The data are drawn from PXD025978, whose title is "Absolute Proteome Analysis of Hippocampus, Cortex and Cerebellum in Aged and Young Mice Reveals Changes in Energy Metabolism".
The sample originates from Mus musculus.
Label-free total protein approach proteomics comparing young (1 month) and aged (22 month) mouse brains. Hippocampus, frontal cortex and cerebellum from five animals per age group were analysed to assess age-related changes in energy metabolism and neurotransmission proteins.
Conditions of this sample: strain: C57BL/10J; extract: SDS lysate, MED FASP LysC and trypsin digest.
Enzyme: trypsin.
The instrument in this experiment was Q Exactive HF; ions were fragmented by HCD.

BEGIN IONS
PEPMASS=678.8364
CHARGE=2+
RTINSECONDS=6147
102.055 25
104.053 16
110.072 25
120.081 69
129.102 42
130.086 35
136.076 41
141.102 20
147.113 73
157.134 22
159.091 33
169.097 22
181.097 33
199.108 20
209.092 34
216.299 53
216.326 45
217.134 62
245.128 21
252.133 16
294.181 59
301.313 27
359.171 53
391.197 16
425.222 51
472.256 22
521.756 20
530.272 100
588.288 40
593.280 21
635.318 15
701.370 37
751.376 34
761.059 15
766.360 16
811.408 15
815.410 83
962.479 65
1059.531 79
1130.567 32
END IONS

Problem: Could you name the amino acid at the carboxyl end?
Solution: Lysine (K).

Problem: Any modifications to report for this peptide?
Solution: Modifications to report: none.

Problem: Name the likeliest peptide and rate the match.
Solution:
#1 EPAPFNLYMFK	99%

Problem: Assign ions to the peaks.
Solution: 147.113 (y1), 294.181 (y2), 425.222 (y3), 588.288 (y4), 701.370 (y5), 815.410 (y6), 962.479 (y7), 1059.531 (y8), 530.272 (y8 2+), 1130.567 (y9), 129.102 (y1-H2O), 130.086 (y1-NH3), 521.756 (y8-NH3 2+), 209.092 (b2-H2O), 751.376 (b7-H2O), 102.055 (a1), 199.108 (a2), 141.102 (int PA-CO), 169.097 (int PA), 217.134 (int PF-CO), 245.128 (int PF), 359.171 (int PFN), 391.197 (int NLY), 472.256 (int PFNL), 635.318 (int PFNLY), 766.360 (int PFNLYM), 104.053 (imm. M), 120.081 (imm. F), 136.076 (imm. Y)